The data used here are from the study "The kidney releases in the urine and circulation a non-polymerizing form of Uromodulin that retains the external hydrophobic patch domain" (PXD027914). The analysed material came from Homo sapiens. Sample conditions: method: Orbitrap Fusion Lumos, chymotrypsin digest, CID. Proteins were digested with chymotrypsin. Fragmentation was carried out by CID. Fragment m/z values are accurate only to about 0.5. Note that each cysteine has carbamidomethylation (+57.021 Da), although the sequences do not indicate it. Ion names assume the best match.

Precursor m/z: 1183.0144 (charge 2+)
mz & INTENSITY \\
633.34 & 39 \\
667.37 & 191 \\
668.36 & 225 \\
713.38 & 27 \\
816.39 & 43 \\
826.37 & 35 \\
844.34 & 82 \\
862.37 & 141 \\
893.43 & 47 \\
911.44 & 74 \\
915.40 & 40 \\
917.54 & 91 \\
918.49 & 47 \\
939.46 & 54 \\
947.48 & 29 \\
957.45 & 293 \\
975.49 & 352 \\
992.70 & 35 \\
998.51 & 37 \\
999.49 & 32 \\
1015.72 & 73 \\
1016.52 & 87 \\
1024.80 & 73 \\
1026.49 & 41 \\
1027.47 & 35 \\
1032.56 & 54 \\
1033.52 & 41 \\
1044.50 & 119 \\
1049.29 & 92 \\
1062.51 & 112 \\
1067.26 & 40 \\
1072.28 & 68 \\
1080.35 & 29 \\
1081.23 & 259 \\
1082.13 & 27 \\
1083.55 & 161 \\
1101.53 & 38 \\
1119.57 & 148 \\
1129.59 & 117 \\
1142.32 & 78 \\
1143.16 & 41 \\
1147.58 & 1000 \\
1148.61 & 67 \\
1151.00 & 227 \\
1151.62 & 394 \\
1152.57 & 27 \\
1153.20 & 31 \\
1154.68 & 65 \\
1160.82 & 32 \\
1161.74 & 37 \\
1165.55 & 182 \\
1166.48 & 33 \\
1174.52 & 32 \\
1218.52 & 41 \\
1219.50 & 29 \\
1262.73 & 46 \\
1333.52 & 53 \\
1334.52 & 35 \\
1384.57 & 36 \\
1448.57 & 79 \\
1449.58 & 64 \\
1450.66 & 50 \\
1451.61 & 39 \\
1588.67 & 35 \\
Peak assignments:
* 667.37 = b13^2
* 915.40 = b9
* 917.54 = y8
* 918.49 = y8 13C
* 1032.56 = y9
* 1033.52 = y9 13C
* 1081.23 = b21^2
* 1129.59 = y10-18
* 1147.58 = y10
* 1148.61 = y10 13C
* 1218.52 = b12
* 1219.50 = b12 13C
* 1262.73 = y11
* 1333.52 = b13
* 1334.52 = b13 13C
* 1448.57 = b14
* 1449.58 = b14 13C
* 1588.67 = b16-18
Peptide call: TSTAM[+15.9949]AAQHGMDDDGTGQKQIW, probability 90%
Molecular formula: C96H149N29O37S2
Precursor error: +1.3 ppm
Bonds covered: 6 of 21
Source protein: Gelsolin (GSN, P06396)
Protein positions: 429-450
Precursor neutral mass: 2364.014 Da